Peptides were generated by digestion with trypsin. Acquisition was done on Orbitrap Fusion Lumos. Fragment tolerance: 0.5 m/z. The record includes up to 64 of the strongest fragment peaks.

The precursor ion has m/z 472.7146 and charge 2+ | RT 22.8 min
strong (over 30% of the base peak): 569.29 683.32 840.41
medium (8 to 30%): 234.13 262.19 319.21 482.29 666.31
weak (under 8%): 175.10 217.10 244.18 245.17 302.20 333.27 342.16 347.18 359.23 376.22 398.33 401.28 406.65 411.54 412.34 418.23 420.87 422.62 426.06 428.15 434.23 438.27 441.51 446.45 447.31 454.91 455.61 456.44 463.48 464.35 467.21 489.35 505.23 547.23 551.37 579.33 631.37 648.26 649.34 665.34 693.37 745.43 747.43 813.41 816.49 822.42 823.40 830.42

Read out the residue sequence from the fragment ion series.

The neutral mass is 943.415 Da for the 2+ precursor at m/z 472.7146.

The y-ion series, read from the C-terminus, with a start of 19.018 (water plus a proton):
y1 175.10: +156.08 = R
y3 319.21: +144.11 = a mass that would fit G + S
y4 482.29: +163.08 = Y
y5 569.29: +87.00 = S
y6 683.32: +114.03 = N
y7 830.42: +147.10 = F
End of the y ladder to MH+: 114.00 = N

Sequence with mass gaps: NFNSY[gap 144.11]R.

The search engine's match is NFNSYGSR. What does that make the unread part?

144.11 Da is GS, whose residues add up to 144.053.
Total: 943.415 Da calculated, 943.415 Da from the precursor.

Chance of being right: 99%
Explained peaks:
  683.32 y6
  569.29 y5
  234.13 a2
  666.31 b6-NH3 or y6-NH3
  482.29 y4
  319.21 y3
  262.19 y2 or b2
  830.42 y7
  813.41 y7-NH3
  175.10 y1
  551.37 y5-H2O
  342.16 y6 2+
  359.23 b3-NH3
  376.22 b3